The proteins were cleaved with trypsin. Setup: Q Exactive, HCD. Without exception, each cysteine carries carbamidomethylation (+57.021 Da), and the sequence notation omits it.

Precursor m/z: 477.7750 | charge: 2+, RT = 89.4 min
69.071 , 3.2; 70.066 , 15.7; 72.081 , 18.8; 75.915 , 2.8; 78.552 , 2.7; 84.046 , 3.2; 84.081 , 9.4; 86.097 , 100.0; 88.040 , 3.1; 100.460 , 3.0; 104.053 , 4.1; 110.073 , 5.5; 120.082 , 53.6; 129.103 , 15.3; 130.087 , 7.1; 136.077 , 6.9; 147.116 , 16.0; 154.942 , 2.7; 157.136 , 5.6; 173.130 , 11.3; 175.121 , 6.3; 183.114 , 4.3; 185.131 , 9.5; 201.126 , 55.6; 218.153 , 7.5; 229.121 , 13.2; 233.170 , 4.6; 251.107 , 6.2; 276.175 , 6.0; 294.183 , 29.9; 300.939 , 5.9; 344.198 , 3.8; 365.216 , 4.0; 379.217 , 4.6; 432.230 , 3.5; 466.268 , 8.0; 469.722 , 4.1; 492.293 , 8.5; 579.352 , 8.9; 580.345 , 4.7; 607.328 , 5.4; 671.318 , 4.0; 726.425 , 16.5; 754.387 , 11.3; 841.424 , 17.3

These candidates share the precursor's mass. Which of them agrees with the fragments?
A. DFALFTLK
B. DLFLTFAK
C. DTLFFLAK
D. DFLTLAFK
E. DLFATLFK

B, sequence DLFLTFAK. Count the b and y ions that match: 0 for A, 6 for B, 1 for C, 3 for D and 4 for E.

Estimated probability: 0.99
Fragment ions:
immonium K-NH3 84.081
immonium L/I 86.097
a1 88.040
immonium F 120.082
y1-H2O 129.103
y1-NH3 130.087
y1 147.116
a2 201.126
y2 218.153
b2 229.121
y3 365.216
y4 466.268
y5 579.352
y6 726.425